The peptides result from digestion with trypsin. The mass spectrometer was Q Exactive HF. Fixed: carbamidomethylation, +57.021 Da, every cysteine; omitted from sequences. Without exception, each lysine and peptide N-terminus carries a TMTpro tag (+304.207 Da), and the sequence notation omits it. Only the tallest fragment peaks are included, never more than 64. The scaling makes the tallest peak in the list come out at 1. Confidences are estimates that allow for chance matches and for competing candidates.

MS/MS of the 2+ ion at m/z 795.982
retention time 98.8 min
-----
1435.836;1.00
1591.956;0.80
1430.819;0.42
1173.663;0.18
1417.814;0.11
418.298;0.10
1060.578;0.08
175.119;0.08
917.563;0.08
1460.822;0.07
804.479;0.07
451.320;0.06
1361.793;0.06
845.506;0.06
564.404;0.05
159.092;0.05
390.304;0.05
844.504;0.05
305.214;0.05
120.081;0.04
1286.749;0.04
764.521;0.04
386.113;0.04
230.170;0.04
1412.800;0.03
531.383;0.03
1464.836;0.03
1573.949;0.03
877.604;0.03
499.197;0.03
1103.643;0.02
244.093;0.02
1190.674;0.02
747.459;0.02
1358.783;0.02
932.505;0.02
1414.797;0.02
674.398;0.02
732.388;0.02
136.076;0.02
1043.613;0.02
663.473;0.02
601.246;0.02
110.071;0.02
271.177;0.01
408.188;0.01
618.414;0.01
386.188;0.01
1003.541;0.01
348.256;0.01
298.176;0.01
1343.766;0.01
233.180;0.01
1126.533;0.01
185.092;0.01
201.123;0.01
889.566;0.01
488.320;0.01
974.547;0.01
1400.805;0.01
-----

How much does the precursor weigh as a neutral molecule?
Taking the proton mass 1.00728 off the m/z and then multiplying by 2 gives 1589.949 Da.

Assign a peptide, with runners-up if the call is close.
IISEGIWSLIR, 99%

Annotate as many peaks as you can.
y1 at 175.119, y4 at 488.320, y5 at 674.398, y7 at 844.504, y9 at 1060.578, y10 at 1173.663, b1 at 418.298, b2 at 531.383, b3 at 618.414, b4 at 747.459, b5 at 804.479, b6 at 917.563, b7 at 1103.643, b8 at 1190.674, y2-NH3 at 271.177, a1 at 390.304, a6 at 889.566, imm W at 159.092, intact tag at 305.214

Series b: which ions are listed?
b1, b2, b3, b4, b5, b6, b7 and b8.

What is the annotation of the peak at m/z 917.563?
m/z: 917.563 | Ion: b6 | Description: the first 6 residues (IISEGI), charge 1+